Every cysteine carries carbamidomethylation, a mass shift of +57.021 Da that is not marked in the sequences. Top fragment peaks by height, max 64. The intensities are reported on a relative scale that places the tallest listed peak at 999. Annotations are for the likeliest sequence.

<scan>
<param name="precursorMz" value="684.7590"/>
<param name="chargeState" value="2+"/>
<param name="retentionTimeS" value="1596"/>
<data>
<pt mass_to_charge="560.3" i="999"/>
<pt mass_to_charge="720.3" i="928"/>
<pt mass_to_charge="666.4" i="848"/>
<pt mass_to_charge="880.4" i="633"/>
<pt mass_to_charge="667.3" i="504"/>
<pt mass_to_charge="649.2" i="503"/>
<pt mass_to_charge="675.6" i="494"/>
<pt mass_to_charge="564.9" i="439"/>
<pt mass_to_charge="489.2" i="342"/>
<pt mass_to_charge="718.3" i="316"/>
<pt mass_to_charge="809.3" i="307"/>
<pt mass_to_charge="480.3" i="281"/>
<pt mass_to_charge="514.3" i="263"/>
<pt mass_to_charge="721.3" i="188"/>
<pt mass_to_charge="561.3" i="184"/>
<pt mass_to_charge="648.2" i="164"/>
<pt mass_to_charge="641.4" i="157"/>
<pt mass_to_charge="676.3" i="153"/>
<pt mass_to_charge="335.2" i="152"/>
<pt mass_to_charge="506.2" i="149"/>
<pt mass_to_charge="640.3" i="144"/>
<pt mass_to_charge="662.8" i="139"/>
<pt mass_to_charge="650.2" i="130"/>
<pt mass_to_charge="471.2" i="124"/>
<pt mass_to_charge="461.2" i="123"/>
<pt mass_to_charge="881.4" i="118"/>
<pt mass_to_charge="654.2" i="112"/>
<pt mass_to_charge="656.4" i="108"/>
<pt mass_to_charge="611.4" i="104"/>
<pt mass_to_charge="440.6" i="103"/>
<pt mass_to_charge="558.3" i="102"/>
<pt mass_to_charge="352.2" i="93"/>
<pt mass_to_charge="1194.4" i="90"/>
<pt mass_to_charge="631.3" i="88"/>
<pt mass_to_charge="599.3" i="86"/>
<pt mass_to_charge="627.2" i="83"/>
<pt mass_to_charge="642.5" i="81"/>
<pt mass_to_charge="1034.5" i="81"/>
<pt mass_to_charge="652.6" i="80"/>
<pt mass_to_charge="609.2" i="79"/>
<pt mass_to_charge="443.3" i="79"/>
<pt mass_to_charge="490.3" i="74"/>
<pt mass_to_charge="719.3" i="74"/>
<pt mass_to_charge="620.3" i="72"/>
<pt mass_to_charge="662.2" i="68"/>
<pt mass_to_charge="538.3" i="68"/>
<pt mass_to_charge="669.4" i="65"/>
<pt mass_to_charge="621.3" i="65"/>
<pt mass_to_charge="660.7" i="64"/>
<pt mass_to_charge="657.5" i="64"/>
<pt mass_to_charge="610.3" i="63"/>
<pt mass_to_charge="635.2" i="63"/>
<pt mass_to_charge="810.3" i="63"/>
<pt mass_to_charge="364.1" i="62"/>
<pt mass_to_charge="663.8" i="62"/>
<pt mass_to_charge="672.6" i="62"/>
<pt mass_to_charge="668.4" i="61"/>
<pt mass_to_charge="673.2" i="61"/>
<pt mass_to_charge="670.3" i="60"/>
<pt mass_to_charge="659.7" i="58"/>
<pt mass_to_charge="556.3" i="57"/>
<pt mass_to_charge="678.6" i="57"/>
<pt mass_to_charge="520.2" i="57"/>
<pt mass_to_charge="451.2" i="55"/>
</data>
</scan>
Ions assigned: y2 = 335.2, y4 = 560.3, y5 = 720.3, y6 = 880.4, y7^2 = 514.3, y8^2 = 564.9, b4 = 489.2, b5 = 649.2, b6 = 809.3, b8 = 1034.5, b9 = 1194.4, b4-18 = 471.2, b5-18 = 631.3, a4 = 461.2, p-18^2 = 675.6, b4 iso1 = 490.3, y4 iso1 = 561.3, b5 iso1 = 650.2, y5 iso1 = 721.3, b6 iso1 = 810.3, y6 iso1 = 881.4
Candidates, best first:
1. (pyro)-QETFCCPQCR (0.99)
Chemical formula: C54H81N17O19S3
Mass error: -1.6 ppm
Explained intensity: 54%
Cleavages seen: 7 of 9
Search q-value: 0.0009
Order not fixed by the main ion series: Q1-E2, P7-Q8

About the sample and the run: The sample: run type: standard; material: synthetic tryptic peptide pool. Spectra were acquired by CID fragmentation; the instrument was Orbitrap Fusion ETD. Expect fragment mass errors of up to 0.5 m/z. Origin: chemical peptide synthesis.